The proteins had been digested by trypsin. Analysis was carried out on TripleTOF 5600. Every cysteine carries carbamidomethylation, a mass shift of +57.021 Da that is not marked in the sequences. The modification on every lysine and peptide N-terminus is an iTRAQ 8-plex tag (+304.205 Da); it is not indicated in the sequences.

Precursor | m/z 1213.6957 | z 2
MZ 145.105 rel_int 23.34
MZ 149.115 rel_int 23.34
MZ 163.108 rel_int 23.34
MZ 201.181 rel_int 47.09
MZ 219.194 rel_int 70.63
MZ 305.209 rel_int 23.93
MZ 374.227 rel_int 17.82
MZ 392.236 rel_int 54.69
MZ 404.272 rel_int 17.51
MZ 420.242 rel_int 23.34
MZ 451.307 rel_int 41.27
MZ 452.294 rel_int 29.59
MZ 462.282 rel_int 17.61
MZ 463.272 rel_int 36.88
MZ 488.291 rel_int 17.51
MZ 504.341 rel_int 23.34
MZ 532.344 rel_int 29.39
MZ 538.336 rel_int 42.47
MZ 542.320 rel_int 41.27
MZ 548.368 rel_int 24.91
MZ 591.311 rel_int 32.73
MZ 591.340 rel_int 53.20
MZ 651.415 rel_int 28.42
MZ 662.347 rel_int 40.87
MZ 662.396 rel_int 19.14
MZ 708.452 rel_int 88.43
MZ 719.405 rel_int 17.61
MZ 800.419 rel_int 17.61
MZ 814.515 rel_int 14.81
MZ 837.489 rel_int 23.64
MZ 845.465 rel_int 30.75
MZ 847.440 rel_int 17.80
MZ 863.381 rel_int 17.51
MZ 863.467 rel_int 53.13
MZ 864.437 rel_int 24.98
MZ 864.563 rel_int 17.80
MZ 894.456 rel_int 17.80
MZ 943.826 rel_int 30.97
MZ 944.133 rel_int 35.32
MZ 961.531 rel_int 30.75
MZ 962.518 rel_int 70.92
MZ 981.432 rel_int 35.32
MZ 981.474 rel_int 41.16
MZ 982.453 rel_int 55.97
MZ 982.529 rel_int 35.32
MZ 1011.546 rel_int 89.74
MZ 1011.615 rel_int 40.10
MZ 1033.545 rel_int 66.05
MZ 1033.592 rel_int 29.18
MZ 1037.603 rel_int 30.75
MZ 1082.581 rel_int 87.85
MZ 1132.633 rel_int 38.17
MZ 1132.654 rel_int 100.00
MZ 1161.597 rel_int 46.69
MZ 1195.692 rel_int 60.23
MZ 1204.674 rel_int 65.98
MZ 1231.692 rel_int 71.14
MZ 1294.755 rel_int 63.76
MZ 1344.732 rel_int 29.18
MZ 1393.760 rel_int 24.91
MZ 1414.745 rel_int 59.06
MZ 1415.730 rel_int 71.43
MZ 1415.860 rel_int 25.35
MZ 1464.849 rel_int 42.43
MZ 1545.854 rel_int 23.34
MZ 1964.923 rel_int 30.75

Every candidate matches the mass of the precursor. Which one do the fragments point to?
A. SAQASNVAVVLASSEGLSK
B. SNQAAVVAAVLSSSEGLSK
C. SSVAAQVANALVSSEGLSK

A = SAQASNVAVVLASSEGLSK. Ion types: b and y; matched: 13 for A, 3 for B and 5 for C.

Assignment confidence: 99%
Fragment annotation: 305.209 -> intact tag; 591.340 -> b3; 708.452 -> y4; 837.489 -> y5; 863.467 -> b6; 962.518 -> b7; 1011.546 -> y7; 1033.545 -> b8; 1082.581 -> y8; 1132.633 -> b9; 1195.692 -> y9; 1204.674 -> precursor-H2O 2+; 1231.692 -> b10; 1294.755 -> y10; 1464.849 -> y12